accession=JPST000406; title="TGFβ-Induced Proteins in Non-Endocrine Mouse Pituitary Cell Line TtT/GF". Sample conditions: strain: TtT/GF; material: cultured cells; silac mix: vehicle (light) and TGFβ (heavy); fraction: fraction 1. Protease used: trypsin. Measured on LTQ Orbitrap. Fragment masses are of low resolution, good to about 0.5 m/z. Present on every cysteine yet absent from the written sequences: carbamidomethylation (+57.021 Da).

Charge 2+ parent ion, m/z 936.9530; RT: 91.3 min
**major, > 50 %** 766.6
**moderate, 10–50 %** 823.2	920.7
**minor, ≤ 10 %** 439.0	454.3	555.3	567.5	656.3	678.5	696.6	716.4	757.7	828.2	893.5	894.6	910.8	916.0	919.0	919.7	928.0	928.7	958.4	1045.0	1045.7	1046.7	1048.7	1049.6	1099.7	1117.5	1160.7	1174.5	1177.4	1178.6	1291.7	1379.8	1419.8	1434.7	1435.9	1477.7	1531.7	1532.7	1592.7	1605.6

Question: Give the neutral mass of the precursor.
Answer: The calculation (m/z − 1.00728) × 2 returns 1871.891 Da.

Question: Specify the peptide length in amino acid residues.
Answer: Number of residues: 15.

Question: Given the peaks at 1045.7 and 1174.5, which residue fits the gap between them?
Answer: The gap comes to 128.8. The residue that fits is glutamate (E), residue mass 129.0.

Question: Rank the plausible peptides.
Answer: LDLPPYESFDELWDK(+6)
Estimated probability: 99%
Not ruled out: none in contention

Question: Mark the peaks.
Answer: y3 454.3 | y5 696.6 | y8 1045.7 | y9 1174.5 | y11 1434.7 | y12 1531.7 | y12 2+ 766.6 | y13 2+ 823.2 | b7 828.2 | b12 1419.8 | parent-H2O 2+ 928.0 | y8 M+1 1046.7 | y11 M+1 1435.9 | y12 M+1 1532.7

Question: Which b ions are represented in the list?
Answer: b7 and b12.

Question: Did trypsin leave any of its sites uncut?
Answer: Count: 0.

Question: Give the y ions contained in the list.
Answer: y3, y5, y8, y9, y11, y12 and y13.